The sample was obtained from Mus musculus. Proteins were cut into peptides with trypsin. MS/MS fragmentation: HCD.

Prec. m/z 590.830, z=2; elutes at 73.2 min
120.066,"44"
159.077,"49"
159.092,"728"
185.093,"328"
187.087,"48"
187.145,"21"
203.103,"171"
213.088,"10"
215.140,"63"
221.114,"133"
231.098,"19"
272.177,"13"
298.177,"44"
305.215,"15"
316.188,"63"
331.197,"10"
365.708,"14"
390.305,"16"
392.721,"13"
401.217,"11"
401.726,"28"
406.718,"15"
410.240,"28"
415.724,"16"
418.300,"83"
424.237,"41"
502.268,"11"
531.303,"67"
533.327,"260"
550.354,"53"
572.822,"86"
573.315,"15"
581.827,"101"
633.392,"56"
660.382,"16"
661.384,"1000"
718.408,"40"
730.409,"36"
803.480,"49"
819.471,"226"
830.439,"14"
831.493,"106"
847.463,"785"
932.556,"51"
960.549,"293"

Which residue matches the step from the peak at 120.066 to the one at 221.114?
Subtraction gives 101.048, which matches the residue mass of threonine (T) (101.048).

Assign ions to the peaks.
- y1 +T, 120.066
- y2 +T, 221.114
- b1 +[TMTpro]-L, 418.300
- b2 +D, 533.327
- b3 +Q, 661.384
- b4 +W, 847.463
- b5 +L, 960.549
- y2-H2O, 203.103
- y3-H2O, 316.188
- y4-H2O, 502.268
- b4-NH3, 830.439
- a1, 390.305
- a3, 633.392
- a4, 819.471
- a5, 932.556
- parent-H2O²⁺, 581.827
- internal-LT-CO, 187.145
- internal-LT, 215.140
- internal-WLT, 401.217
- immonium W, 159.092
- cleaved tag, 305.215

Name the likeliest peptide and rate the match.
[TMTpro]-LDQWLTT, probability 0.99